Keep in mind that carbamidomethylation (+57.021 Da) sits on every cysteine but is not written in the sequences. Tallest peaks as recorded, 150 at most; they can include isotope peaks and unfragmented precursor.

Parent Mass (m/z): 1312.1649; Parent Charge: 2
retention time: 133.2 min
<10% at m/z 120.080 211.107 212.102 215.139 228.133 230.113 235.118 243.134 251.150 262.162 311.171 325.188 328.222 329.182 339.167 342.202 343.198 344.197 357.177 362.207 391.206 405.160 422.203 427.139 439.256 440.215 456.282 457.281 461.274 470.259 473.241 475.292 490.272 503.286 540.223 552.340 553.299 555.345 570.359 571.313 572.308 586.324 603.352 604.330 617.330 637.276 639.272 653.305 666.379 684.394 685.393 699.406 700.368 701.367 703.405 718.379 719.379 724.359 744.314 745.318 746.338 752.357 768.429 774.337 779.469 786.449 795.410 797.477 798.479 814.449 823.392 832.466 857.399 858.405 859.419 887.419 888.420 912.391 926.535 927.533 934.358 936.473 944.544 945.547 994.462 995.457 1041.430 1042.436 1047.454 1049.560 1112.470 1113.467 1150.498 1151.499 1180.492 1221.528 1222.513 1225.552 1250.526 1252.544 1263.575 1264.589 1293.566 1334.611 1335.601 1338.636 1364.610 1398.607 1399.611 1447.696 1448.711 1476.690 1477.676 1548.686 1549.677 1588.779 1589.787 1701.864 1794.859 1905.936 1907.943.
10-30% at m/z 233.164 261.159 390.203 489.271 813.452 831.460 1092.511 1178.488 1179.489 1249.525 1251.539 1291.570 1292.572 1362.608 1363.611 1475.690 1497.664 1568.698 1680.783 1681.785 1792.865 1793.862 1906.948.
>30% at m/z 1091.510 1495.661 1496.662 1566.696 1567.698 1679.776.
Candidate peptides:
* [Delta:H(2)C(2)]-SSPGIHLERSQASTTVDINTQVEK	30%
* anything else	70%
Peak labels: b17 (1792.87), b17 M+1 (1793.86), y7 (831.46), y7-H2O (813.45), b18 M+1 (1906.95), b7 (718.38), b7-H2O (700.37), b17 M+2 (1794.86), b18 (1905.94), y5-H2O (586.32), y7-H2O M+1 (814.45), b7-H2O M+1 (701.37), y4 (503.29), y7 M+1 (832.47), b18 M+2 (1907.94), b7 M+1 (719.38), y5 (604.33)

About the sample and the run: The sample was taken from Homo sapiens. The sample: strain: HEK293T; material: cells; genotype: overexpression of FLAG-tagged LARS; extract: anti-FLAG affinity purification, in-gel digest of LARS band. The enzyme used for digestion was trypsin. Instrument: Orbitrap Eclipse.